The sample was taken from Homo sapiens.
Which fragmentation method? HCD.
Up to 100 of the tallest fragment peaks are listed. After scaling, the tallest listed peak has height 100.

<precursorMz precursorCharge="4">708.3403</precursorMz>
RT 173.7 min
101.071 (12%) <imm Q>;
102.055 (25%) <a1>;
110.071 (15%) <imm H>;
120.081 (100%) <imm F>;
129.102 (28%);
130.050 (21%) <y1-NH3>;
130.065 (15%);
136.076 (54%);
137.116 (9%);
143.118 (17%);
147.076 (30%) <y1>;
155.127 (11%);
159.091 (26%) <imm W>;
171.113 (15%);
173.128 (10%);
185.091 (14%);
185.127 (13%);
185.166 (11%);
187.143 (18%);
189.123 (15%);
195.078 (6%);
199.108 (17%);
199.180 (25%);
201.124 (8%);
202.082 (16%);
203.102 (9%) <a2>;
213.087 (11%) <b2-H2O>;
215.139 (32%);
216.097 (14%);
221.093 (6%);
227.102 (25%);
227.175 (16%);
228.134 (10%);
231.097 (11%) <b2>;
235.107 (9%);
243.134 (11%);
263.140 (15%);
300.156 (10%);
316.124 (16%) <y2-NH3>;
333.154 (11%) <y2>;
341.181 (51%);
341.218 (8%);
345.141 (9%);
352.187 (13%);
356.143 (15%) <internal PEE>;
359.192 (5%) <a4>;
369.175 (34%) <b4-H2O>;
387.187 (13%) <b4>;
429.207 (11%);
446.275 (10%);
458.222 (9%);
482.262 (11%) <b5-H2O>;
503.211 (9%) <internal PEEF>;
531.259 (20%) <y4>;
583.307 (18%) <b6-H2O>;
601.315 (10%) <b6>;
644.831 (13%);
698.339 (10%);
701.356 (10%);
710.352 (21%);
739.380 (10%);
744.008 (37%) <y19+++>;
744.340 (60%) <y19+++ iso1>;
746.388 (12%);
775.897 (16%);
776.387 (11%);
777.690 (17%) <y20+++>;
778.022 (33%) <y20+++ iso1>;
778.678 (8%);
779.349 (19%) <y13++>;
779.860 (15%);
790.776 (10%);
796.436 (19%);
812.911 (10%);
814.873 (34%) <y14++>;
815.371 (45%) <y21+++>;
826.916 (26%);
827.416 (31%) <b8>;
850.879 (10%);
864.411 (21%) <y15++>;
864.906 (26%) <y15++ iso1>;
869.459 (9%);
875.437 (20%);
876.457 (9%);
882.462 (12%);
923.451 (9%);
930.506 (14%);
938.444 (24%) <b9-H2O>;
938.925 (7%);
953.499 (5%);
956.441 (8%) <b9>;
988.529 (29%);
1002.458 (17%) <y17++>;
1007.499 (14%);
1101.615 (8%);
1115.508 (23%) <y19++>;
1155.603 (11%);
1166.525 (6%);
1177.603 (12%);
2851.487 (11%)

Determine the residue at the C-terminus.
The residue is glutamine (Q).

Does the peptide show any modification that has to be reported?
Yes, as follows: carbamidomethylation on C21.

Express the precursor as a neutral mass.
Take the m/z, subtract 1.00728, multiply what remains by 4, and you get 2829.332 Da.

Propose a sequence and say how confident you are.
ETGVITPEEFVAAGDHLVHHC(+57.02)PTWQ
Est. probability: 0.99
Other contenders: none

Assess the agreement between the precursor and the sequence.
Taking 708.3368 as the calculated m/z, the error equals +5.0 ppm.

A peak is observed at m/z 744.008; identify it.
m/z 744.008 is identified as y19+++, representing the last 19 residues (PEEFVAAGDHLVHHCPTWQ), charge 3+.